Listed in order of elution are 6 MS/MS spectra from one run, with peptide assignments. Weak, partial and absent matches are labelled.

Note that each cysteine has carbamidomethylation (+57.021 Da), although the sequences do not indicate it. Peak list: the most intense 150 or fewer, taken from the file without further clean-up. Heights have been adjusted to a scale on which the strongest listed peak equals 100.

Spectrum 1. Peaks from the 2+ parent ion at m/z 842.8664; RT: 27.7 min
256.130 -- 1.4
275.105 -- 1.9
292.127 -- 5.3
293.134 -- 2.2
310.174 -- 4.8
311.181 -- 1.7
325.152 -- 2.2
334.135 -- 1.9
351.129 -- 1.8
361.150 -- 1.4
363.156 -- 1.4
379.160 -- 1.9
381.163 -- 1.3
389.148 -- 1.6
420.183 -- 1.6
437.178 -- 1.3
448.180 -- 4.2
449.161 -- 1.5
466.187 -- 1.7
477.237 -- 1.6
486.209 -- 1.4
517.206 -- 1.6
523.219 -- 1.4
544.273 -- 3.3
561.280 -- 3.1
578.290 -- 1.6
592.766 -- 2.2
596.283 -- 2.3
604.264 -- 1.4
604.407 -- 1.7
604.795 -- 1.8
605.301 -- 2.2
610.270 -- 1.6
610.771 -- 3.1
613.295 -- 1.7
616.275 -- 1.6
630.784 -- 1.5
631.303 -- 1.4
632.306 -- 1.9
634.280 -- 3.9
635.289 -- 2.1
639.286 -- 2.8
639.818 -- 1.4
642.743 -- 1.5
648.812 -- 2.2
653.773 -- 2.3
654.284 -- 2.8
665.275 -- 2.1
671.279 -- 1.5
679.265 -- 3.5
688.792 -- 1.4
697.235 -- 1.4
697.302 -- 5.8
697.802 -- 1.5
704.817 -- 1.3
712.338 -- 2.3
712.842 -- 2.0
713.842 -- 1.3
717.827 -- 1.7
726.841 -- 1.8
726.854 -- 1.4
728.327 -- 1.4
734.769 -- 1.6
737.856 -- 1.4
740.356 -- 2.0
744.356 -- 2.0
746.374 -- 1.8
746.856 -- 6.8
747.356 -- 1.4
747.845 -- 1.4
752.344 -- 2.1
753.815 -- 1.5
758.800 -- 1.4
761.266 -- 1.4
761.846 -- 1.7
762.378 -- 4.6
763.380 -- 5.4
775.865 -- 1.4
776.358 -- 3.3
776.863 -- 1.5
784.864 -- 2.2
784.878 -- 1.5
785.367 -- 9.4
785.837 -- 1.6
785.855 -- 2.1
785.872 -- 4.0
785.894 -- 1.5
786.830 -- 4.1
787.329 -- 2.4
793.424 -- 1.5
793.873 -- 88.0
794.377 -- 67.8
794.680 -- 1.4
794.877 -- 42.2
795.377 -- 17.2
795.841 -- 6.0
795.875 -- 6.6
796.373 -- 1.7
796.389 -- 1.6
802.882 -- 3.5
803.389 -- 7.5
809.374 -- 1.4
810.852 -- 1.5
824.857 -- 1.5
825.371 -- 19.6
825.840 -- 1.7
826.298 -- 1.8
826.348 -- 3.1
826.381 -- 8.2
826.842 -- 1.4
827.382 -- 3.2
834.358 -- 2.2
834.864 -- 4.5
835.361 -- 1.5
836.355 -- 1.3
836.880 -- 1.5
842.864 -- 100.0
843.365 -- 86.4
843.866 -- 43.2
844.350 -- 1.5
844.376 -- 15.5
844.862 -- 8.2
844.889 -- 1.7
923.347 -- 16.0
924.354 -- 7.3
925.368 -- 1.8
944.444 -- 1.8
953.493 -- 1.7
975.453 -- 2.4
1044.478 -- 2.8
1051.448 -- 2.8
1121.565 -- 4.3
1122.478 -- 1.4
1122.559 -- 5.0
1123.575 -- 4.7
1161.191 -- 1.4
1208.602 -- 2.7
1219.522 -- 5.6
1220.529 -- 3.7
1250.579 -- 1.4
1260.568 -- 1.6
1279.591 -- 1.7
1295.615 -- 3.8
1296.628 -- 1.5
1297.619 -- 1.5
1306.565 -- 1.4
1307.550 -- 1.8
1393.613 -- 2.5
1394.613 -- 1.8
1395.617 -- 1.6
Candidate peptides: {"YQSSPAKPDS(+79.97)SFYK": "90%", "YQSSPAKPDSS(+79.97)FYK": "10%"}
Localization is not certain.
Formula: C73H106N17O27P
Theoretical neutral mass: 1683.7182 Da
Precursor error: +0.0 ppm
Species: Homo sapiens
Order not shown by the fragments: Y1-Q2, D9-S10, S11-F12, Y13-K14
Labelled peaks (best match): 256.130 = internal SPA, 275.105 = b2-NH3, 292.127 = b2, 293.134 = b2 M+1, 310.174 = y2, 311.181 = y2 M+1, 361.150 = b3-H2O, 379.160 = b3, 448.180 = b4-H2O, 449.161 = b4-NH3, 466.187 = b4, 477.237 = y8-H3PO4^2+, 544.273 = y4, 561.280 = y10-H3PO4^2+, 604.795 = y11-H3PO4^2+, 605.301 = y11-H3PO4^2+ M+1, 610.270 = y10^2+, 613.295 = y5-H3PO4, 616.275 = b6-H2O, 634.280 = b6, 635.289 = b6 M+1, 639.286 = b12-H3PO4^2+, 679.265 = b12-H2O^2+, 688.792 = y12-NH3^2+, 697.302 = y12^2+, 697.802 = y12^2+ M+1, 712.338 = y13-H3PO4^2+, 712.842 = y13-H3PO4^2+ M+1, 728.327 = y6-H3PO4, 744.356 = b7-H2O, 762.378 = b7, 793.873 = precursor-H3PO4^2+, 794.377 = precursor-H3PO4^2+ M+1, 794.877 = precursor-H3PO4^2+ M+2, 795.377 = precursor-H3PO4^2+ M+3, 825.371 = y7-H3PO4, 826.298 = y6, 834.358 = precursor-NH3^2+, 842.864 = precursor^2+, 843.365 = precursor^2+ M+1, 843.866 = precursor^2+ M+2, 923.347 = y7, 924.354 = y7 M+1, 1051.448 = y8, 1121.565 = y10-H3PO4, 1122.478 = y9, 1122.559 = y10-H3PO4 M+1, 1208.602 = y11-H3PO4, 1219.522 = y10, 1220.529 = y10 M+1, 1295.615 = y12-H3PO4, 1296.628 = y12-H3PO4 M+1, 1306.565 = y11, 1393.613 = y12, 1394.613 = y12 M+1, 1395.617 = y12 M+2

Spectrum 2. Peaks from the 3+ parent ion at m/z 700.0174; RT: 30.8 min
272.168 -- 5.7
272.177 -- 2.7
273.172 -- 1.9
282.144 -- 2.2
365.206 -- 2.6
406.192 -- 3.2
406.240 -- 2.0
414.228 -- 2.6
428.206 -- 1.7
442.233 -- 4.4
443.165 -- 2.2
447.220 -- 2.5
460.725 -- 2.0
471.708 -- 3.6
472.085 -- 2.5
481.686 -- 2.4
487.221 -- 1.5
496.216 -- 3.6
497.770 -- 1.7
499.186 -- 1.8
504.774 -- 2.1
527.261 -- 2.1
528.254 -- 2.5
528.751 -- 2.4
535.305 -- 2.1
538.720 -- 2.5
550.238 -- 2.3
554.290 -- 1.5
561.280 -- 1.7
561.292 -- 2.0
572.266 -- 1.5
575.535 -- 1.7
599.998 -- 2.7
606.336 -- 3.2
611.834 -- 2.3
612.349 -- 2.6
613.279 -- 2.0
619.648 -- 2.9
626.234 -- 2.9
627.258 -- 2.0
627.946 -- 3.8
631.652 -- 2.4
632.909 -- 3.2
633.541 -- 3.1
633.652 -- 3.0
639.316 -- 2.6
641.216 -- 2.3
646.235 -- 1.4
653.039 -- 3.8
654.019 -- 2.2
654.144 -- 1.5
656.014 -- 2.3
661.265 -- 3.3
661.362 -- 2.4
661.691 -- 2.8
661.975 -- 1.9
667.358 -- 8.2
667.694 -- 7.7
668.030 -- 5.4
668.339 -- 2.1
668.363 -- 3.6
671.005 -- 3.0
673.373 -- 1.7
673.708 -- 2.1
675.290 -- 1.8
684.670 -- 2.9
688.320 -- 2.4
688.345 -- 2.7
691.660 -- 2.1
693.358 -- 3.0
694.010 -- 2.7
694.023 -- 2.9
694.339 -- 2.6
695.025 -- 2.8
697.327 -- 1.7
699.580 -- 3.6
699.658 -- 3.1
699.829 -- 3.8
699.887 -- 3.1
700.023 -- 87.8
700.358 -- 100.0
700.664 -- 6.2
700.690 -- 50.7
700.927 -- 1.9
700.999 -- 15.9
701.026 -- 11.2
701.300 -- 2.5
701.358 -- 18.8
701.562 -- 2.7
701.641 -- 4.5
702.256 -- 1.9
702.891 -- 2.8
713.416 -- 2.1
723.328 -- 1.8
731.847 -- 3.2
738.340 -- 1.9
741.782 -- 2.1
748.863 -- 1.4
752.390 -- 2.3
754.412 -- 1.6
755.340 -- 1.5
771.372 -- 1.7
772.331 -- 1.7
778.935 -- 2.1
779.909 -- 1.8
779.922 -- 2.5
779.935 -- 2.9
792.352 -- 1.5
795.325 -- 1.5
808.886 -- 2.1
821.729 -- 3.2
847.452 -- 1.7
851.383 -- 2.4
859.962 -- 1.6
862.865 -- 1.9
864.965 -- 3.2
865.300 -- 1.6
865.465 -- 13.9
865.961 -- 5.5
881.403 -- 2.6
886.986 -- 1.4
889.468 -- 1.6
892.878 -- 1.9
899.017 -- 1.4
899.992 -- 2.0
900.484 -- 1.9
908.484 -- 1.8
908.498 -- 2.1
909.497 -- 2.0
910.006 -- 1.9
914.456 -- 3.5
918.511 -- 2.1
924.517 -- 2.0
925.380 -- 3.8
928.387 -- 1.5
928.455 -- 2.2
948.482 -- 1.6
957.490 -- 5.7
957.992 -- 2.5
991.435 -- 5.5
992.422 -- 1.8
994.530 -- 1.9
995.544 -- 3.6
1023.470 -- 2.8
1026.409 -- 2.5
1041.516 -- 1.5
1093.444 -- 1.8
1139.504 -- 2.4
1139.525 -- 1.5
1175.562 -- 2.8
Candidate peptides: {"SPPPRPPPPAINSLHTS(+79.97)PR": "90%"}
Formula: C90H145N28O28P
Theoretical neutral mass: 2097.0521 Da
Precursor error: -10.3 ppm
Species: Homo sapiens
Order not shown by the fragments: S1-P2, P4-R5, N12-H15, T16-S17, P18-R19
Labelled peaks: 272.168 = y2, 273.172 = y2 M+1, 282.144 = b3, 365.206 = b7^2+, 442.233 = y4-H3PO4, 487.221 = y8-H2O^2+, 496.216 = y8^2+, 497.770 = b10^2+, 535.305 = b5, 667.358 = precursor-H3PO4^3+, 667.694 = precursor-H3PO4^3+ M+1, 668.030 = precursor-H3PO4^3+ M+2, 668.363 = precursor-H3PO4^3+ M+3, 694.023 = precursor-H2O^3+, 700.023 = precursor^3+, 700.358 = precursor^3+ M+1, 700.690 = precursor^3+ M+2, 701.026 = precursor^3+ M+3, 702.891 = b14-NH3^2+, 779.922 = b15^2+, 859.962 = y16-H3PO4^2+, 864.965 = b17-H3PO4^2+, 908.498 = y17-H3PO4^2+, 948.482 = y17-H2O^2+, 957.490 = y17^2+, 957.992 = y17^2+ M+1, 991.435 = y8, 994.530 = b10, 1175.562 = y10

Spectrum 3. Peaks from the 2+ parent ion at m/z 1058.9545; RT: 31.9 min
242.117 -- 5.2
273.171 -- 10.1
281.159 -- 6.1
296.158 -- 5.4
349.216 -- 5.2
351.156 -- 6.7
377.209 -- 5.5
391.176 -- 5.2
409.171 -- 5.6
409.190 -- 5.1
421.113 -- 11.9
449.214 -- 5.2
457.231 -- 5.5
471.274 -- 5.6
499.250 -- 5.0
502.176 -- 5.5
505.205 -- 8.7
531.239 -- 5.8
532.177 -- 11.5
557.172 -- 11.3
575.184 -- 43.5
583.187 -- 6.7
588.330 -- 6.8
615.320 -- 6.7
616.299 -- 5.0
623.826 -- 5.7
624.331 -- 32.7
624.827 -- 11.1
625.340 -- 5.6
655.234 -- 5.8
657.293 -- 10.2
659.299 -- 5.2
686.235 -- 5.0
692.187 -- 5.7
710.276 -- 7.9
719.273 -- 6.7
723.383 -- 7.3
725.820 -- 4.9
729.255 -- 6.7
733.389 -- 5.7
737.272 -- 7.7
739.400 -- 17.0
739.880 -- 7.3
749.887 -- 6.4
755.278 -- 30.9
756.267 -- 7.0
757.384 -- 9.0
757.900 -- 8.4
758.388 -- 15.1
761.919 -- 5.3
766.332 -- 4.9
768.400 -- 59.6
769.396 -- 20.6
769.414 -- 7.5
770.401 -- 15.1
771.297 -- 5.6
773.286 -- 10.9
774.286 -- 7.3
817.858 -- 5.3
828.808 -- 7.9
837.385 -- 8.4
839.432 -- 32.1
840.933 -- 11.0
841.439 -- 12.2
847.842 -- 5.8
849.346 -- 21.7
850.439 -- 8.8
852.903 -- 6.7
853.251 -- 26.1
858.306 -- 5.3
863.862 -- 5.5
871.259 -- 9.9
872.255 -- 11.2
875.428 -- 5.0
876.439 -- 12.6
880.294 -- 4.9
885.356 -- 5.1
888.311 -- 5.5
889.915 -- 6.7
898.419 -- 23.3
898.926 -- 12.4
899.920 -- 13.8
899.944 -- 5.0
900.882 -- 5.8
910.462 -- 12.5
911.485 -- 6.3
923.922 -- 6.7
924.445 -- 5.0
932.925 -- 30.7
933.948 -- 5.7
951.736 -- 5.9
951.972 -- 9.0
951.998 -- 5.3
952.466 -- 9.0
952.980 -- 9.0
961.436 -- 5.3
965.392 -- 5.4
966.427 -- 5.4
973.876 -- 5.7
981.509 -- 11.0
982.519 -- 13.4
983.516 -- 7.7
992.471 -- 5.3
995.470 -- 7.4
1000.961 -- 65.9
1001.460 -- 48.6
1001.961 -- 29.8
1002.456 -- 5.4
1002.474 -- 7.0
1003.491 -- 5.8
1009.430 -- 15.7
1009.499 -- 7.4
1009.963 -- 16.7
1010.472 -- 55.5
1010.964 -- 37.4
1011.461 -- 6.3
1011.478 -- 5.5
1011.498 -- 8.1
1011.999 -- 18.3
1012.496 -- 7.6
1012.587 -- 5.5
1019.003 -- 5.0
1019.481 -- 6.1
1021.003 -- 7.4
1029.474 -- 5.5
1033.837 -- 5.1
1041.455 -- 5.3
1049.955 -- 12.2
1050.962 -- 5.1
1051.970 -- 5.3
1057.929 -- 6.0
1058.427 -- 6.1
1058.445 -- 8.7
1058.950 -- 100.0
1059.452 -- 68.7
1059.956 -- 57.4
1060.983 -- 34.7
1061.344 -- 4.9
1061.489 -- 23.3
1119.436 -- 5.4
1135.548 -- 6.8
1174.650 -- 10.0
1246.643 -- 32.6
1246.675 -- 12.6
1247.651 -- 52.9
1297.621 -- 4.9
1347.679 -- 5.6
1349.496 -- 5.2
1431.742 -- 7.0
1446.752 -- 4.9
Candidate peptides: {"GPS(+79.97)PSS(+79.97)PTPPAAAAPAEQAPR": "75%", "GPSPS(+79.97)S(+79.97)PTPPAAAAPAEQAPR": "20%"}
Localization is not certain.
Species: Homo sapiens
Labelled peaks (best match): 296.158 = internal PTP, 471.274 = y4, 575.184 = b6-H3PO4, 615.320 = y13-NH3^2+, 623.826 = y13^2+, 757.384 = y16-H3PO4^2+, 768.400 = y7, 773.286 = b8-H3PO4, 774.286 = b8-H3PO4 M+1, 839.432 = y8, 853.251 = b8-H2O, 871.259 = b8, 889.915 = y18-NH3^2+, 898.419 = y18^2+, 898.926 = y18^2+ M+1, 910.462 = y9, 932.925 = y19-H3PO4^2+, 981.509 = y10, 982.519 = y10 M+1, 983.516 = y10 M+2, 1009.963 = precursor-H3PO4^2+, 1049.955 = precursor-H2O^2+, 1058.950 = precursor^2+, 1059.452 = precursor^2+ M+1, 1059.956 = precursor^2+ M+2, 1246.643 = y13, 1347.679 = y14, 1349.496 = b14

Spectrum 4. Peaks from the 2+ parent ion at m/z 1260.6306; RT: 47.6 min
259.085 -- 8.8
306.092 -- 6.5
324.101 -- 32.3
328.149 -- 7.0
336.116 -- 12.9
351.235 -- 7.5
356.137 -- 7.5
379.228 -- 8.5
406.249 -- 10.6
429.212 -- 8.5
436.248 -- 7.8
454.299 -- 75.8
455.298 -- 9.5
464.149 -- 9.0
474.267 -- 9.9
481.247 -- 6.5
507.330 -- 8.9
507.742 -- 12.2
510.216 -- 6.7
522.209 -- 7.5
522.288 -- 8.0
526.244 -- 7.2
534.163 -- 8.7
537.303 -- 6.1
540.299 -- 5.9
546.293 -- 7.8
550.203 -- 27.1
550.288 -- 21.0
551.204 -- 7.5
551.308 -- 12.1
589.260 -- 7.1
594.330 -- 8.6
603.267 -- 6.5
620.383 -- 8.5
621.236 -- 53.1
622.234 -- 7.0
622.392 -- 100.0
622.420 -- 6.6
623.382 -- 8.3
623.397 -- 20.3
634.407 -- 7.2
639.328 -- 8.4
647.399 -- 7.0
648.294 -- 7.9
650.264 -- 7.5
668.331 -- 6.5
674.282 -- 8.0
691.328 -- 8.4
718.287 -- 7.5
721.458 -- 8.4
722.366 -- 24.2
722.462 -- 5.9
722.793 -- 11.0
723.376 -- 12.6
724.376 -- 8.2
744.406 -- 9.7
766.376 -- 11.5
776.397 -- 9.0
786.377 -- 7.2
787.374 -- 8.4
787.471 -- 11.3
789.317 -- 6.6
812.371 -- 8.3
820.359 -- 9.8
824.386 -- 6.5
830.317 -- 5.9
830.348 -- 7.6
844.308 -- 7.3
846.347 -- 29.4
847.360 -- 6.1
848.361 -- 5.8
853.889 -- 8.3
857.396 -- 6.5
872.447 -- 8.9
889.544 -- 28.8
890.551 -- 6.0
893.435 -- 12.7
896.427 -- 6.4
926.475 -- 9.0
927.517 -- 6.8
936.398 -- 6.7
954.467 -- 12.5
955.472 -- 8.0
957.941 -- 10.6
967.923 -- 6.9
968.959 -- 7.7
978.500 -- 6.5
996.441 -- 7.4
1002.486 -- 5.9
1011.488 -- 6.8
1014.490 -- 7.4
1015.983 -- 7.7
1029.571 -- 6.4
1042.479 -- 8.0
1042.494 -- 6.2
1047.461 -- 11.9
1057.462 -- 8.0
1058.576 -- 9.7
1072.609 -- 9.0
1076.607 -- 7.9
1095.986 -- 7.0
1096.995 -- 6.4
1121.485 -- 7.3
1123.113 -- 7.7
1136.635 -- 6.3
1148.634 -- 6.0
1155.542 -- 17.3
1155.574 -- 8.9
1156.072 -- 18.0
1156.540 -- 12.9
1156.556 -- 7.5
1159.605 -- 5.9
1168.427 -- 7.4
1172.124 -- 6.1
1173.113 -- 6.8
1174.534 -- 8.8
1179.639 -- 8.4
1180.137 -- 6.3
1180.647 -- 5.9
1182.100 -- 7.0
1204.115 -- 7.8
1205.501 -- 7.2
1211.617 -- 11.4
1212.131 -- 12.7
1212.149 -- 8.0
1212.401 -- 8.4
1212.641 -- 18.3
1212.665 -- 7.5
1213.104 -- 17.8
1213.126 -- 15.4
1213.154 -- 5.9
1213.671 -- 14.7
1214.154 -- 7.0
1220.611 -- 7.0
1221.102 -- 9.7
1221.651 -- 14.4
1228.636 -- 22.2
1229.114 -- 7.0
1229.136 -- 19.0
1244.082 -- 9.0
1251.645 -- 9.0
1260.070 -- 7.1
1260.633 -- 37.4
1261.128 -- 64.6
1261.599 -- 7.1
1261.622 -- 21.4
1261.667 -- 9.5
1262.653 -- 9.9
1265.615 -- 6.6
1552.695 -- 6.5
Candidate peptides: {"RS(+79.97)PEAPQPVIAM(+15.99)EEPAVPAPLPK": "99%"}
Formula: C109H179N28O36PS
Theoretical neutral mass: 2519.2495 Da
Precursor error: -1.1 ppm
Species: Homo sapiens
Order not shown by the fragments: R1-S2, P3-E4, P8-V9, A11-E14, P15-A16, P18-A19, P20-K23
Labelled peaks: 306.092 = b2-H2O, 324.101 = b2, 454.299 = y4, 550.203 = b4, 551.204 = b4 M+1, 621.236 = b5, 622.392 = y6, 623.397 = y6 M+1, 639.328 = y12-NH3^2+, 718.287 = b6, 721.458 = y7, 722.462 = y7 M+1, 846.347 = b7, 889.544 = y9, 890.551 = y9 M+1, 1042.479 = b9, 1155.542 = b10, 1156.540 = b10 M+1, 1260.633 = precursor^2+, 1261.128 = precursor^2+ M+1, 1261.622 = precursor^2+ M+2

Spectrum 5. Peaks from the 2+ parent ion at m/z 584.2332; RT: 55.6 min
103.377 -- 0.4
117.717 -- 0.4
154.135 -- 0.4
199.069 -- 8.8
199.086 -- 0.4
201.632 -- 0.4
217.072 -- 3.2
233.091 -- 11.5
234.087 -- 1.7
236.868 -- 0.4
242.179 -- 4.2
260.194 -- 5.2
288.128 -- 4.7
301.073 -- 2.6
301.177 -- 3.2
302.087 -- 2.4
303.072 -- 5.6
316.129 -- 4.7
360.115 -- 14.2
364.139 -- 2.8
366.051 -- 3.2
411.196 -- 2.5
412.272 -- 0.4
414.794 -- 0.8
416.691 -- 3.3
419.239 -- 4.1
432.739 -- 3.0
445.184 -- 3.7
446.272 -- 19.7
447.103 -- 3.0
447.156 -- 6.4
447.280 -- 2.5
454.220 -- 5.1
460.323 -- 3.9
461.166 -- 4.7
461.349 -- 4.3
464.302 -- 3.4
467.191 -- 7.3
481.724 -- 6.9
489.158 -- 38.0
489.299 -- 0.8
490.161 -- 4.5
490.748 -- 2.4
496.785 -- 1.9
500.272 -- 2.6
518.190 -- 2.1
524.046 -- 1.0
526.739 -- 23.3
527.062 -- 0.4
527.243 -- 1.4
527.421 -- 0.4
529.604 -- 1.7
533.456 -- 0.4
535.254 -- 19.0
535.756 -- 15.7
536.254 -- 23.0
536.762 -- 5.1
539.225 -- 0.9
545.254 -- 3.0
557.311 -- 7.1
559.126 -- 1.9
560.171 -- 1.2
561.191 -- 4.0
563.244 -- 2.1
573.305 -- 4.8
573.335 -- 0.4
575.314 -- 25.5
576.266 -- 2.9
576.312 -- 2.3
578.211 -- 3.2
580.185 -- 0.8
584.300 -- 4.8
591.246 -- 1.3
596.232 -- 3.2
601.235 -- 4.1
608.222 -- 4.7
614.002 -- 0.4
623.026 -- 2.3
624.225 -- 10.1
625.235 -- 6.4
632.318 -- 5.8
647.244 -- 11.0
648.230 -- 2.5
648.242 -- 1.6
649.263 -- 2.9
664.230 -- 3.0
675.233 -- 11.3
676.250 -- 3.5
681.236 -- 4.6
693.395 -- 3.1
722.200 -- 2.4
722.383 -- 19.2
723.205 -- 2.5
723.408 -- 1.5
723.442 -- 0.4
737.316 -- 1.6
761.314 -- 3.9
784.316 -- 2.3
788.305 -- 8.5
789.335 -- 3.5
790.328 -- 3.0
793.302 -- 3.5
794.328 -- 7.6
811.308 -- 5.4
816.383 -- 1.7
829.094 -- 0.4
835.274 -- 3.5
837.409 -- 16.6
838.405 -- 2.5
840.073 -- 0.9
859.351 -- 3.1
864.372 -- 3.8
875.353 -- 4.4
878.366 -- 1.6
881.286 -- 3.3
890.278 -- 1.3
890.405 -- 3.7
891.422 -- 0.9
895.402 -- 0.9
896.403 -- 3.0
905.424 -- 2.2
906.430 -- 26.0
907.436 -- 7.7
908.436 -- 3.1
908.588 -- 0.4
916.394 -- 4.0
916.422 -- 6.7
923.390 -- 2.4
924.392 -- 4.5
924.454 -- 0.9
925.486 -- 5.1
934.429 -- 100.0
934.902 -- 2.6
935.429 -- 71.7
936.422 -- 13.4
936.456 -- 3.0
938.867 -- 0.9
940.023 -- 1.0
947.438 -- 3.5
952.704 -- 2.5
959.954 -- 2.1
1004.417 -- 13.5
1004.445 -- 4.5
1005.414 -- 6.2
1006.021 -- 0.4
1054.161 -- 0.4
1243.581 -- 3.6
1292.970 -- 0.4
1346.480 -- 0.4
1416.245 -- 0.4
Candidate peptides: {"YS(+79.97)DFEWLK": "99%"}
Formula: C53H71N10O18P
Theoretical neutral mass: 1166.4685 Da
Precursor error: -14.3 ppm
Species: Homo sapiens
Order not shown by the fragments: L7-K8
Labelled peaks: 233.091 = b2-H3PO4, 260.194 = y2, 303.072 = a2, 446.272 = y3, 447.280 = y3 M+1, 535.254 = precursor-H3PO4^2+, 535.756 = precursor-H3PO4^2+ M+1, 557.311 = y4-H2O, 575.314 = y4, 576.312 = y4 M+1, 624.225 = b5-H3PO4, 722.200 = b5, 722.383 = y5, 837.409 = y6, 838.405 = y6 M+1, 890.278 = b6-H2O, 906.430 = y7-H3PO4, 907.436 = y7-H3PO4 M+1, 908.436 = y7-H3PO4 M+2, 923.390 = b7-H3PO4, 1004.417 = y7, 1005.414 = y7 M+1

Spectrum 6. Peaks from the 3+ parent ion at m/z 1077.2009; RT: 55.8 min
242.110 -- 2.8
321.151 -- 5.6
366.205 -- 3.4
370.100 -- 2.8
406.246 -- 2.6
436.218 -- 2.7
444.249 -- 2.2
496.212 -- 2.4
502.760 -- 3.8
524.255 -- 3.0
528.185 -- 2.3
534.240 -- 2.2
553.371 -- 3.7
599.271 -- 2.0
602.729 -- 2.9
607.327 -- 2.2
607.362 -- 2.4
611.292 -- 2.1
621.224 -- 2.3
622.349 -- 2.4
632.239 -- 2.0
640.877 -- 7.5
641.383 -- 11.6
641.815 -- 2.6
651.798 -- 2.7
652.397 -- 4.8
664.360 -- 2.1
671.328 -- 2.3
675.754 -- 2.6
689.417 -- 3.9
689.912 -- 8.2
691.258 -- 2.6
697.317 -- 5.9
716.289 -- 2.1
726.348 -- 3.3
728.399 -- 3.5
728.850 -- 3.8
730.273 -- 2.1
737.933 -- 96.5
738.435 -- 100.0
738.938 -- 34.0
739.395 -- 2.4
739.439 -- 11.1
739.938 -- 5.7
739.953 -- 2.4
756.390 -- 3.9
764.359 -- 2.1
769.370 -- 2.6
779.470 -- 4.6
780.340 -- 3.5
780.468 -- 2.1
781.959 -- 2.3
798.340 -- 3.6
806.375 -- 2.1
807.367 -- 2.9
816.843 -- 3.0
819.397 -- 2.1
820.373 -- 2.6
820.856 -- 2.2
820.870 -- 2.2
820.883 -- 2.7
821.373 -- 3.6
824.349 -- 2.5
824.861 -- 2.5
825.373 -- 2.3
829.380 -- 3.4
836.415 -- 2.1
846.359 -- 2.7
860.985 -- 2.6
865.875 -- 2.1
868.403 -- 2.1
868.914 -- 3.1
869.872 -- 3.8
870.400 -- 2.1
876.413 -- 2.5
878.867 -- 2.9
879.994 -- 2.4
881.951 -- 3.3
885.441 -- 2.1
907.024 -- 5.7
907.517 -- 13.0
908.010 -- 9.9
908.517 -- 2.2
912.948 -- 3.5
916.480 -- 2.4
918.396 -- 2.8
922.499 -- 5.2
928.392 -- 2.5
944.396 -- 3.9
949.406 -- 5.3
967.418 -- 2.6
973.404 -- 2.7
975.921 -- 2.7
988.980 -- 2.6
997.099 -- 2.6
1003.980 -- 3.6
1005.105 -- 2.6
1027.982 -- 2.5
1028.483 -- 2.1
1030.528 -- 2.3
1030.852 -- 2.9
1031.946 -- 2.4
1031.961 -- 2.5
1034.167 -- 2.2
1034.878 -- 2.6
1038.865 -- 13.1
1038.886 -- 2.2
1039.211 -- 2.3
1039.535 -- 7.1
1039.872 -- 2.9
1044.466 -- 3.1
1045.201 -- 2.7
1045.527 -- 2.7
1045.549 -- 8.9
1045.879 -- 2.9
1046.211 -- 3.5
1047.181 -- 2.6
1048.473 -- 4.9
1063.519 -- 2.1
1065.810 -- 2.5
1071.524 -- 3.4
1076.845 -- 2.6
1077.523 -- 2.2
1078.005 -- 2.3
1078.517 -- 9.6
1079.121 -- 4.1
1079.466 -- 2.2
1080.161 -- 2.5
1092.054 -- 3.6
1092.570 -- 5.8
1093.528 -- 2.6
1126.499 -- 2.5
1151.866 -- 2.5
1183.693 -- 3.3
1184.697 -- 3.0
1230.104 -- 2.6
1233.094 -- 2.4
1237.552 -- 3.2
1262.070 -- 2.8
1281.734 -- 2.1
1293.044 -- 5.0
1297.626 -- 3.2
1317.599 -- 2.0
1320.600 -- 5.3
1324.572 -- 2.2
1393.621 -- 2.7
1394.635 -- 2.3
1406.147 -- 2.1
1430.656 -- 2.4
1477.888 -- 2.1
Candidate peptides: {"YPLCSADAAVSTT(+79.97)PPGSPPPPPPLPEPPVLK": "55%", "YPLCSADAAVS(+79.97)TTPPGSPPPPPPLPEPPVLK": "15%", "YPLCSADAAVST(+79.97)TPPGSPPPPPPLPEPPVLK": "10%", "YPLCSADAAVSTTPPGS(+79.97)PPPPPPLPEPPVLK": "5%"}
Localization is not certain.
Species: Homo sapiens
Labelled peaks (best match): 370.100 = internal STT(+79.97), 436.218 = internal PPGSP, 534.240 = b4, 553.371 = y5, 640.877 = y12^2+, 641.383 = y12^2+ M+1, 689.417 = y13^2+, 737.933 = y14^2+, 738.435 = y14^2+ M+1, 738.938 = y14^2+ M+2, 739.439 = y14^2+ M+3, 779.470 = y7, 780.468 = y7 M+1, 907.024 = y18^2+, 949.406 = b9, 1039.535 = y20-NH3^2+, 1048.473 = b10, 1071.524 = precursor-NH3^3+, 1183.693 = y11, 1184.697 = y11 M+1

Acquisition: The sample was obtained from Homo sapiens. Proteins were subjected to digestion with trypsin. MS/MS acquired on autoflex.